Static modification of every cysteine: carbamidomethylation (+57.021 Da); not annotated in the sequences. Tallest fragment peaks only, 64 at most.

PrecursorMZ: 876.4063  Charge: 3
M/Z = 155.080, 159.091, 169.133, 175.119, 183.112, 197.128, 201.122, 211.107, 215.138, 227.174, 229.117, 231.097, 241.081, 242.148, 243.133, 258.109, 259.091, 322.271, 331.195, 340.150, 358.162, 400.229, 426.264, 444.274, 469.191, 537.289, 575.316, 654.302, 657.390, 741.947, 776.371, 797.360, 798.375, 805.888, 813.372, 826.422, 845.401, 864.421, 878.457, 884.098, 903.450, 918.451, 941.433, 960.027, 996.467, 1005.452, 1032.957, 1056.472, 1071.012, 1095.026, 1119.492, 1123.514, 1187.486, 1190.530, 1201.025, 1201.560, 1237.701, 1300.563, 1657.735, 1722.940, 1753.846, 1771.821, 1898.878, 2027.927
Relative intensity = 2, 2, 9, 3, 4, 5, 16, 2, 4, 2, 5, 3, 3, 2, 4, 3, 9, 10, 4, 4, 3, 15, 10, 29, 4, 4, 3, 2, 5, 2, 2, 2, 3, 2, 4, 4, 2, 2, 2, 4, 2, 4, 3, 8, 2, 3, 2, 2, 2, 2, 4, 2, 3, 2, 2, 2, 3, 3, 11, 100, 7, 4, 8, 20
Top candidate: EVEELEQLTQQLMQDM(ox)EHPQR - about even or EVEELEQLTQQLM(ox)QDMEHPQR - less likely
Precursor neutral mass: 2626.197 Da
Peak labels for the leading candidate: 175.119 y1+; 400.229 y3+; 537.289 y4+; 813.372 y6+; 1056.472 y8+; 1187.486 y9+; 1300.563 y10+; 1657.735 y13+; 1898.878 y15+; 2027.927 y16+; 1071.012 y17++; 229.117 b2+; 358.162 b3+; 941.433 y15-NH3++; 1005.452 y16-H2O++; 211.107 b2-H2O+; 340.150 b3-H2O+; 469.191 b4-H2O+; 201.122 a2+

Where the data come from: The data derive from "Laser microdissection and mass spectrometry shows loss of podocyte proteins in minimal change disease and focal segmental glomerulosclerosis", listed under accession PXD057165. Taxonomy: Homo sapiens. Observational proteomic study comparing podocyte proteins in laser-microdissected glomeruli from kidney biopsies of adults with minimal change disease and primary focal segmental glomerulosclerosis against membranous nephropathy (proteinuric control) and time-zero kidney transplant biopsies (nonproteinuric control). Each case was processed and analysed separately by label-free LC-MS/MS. Sample conditions: material: kidney glomeruli (laser-microdissected, FFPE biopsy); clinical group: control (time zero kidney transplant). The digesting enzyme was trypsin. Note that the instrument was Q Exactive.